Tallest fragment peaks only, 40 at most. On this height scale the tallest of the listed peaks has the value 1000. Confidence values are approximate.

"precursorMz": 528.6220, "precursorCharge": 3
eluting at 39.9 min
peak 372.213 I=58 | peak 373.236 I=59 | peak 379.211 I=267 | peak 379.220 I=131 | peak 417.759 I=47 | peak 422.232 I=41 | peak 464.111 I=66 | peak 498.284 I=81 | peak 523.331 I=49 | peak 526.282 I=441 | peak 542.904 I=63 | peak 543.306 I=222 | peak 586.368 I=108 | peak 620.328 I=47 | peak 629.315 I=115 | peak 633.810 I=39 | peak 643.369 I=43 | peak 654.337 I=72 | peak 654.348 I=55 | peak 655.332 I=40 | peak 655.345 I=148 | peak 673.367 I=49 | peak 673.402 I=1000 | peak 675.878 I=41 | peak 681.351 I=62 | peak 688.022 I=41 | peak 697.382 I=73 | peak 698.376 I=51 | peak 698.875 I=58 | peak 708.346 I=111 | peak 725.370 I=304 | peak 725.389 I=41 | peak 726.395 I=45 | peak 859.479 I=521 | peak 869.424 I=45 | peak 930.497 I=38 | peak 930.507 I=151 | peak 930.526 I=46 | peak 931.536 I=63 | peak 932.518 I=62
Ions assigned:
b4	379.211
a5	498.284
b5	526.282
y5	586.368
b6	654.337
y6	673.402
a7	697.382
b12^2	698.376
b12^2 M+1	698.875
b7-17	708.346
b7	725.370
y7	859.479
y8	930.507
Best candidate: HGLAFQAWSQRLLG (99%)
Elemental formula: C73H110N22O18; Calculated mass: 1582.8368 Da; Precursor error: +4.6 ppm; Cleavages seen: 7 of 13; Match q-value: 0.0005; Order not fixed by the main ion series: H1-A4, Q10-L12, L13-G14

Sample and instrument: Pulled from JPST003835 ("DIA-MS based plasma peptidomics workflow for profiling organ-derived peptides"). organism=Mus musculus. Sample details: material: liver; extract: endogenous peptide extract. Which protease was used? None; the peptides were measured undigested. Source instrument: timsTOF HT.